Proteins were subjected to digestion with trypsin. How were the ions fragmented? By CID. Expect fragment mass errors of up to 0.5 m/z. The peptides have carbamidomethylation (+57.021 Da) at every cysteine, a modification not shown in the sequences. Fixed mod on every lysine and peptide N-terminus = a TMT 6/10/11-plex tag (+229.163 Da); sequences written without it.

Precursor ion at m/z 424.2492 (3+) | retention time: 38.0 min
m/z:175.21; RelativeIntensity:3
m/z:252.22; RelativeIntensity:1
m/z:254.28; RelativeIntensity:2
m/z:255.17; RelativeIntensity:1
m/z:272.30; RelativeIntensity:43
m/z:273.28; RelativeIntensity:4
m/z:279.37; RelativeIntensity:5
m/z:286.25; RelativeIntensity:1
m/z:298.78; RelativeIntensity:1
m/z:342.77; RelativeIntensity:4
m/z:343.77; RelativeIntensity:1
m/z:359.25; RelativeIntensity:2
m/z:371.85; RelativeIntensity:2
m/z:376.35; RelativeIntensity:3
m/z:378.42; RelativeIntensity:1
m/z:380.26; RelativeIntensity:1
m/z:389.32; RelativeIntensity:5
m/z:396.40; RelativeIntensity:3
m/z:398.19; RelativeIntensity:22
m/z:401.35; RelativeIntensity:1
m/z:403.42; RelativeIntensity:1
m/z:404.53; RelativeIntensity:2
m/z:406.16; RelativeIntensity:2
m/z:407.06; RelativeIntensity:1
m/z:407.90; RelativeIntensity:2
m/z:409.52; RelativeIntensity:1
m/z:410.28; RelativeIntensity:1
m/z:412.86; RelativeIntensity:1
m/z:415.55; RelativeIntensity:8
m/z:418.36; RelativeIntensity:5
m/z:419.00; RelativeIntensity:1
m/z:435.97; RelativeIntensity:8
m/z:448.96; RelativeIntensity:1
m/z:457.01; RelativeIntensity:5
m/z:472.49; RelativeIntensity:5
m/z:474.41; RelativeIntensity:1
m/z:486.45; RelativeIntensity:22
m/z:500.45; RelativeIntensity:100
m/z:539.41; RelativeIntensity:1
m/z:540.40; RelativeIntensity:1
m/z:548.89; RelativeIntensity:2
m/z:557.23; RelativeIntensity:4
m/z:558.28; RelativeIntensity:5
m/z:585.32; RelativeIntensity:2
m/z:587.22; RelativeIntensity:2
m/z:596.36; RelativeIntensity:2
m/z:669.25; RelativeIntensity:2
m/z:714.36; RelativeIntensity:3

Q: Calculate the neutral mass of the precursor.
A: Mass (neutral) 1269.726 Da, computed as (m/z − 1.00728) × 3.

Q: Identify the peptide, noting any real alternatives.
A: ELLEREPR [99%]

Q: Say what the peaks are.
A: 500.45 is b(6)++ | 272.30 is y(2) | 435.97 is b(5)++ | 472.49 is b(2) | 279.37 is y(4)++ | 457.01 is y(7)++ | 714.36 is b(4) | 175.21 is y(1) | 359.25 is b(1) | 585.32 is b(3)

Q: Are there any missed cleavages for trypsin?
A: Yes, 1: after R5.

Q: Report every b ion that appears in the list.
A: b1, b2, b3, b4, b5 and b6.

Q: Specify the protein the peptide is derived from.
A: Palmitoyltransferase ZDHHC2 (Zdhhc2, P59267), residues 92 to 99.